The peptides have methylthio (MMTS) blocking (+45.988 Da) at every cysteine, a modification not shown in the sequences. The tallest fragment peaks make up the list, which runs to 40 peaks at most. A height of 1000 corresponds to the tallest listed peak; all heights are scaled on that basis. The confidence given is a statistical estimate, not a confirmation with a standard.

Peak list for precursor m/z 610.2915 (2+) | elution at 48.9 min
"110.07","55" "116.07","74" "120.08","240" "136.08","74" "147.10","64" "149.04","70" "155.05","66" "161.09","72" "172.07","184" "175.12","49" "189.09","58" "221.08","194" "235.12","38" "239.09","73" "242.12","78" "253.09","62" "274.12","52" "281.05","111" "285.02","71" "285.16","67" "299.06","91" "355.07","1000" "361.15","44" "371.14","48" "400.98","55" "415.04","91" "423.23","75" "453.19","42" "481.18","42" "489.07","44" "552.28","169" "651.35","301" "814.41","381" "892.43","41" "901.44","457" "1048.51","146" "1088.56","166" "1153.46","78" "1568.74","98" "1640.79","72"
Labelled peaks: y1 at 175.12, y3 at 423.23, y5 at 651.35, y6 at 814.41, y7 at 901.44, y8 at 1048.51, b2 at 172.07, immonium F at 120.08, immonium Y at 136.08
Match: GNFSYVEFTR
ID confidence: firm
PTMs: none | Formula: C56H78N14O17 | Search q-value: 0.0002 | Measured neutral mass: 1218.568 Da | Residues whose order the peaks leave open: G1-N2, V6-E7, F8-T9

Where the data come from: Species: Acipenser baerii. Proteins were cut into peptides with trypsin. The data come from Orbitrap Exploris 480.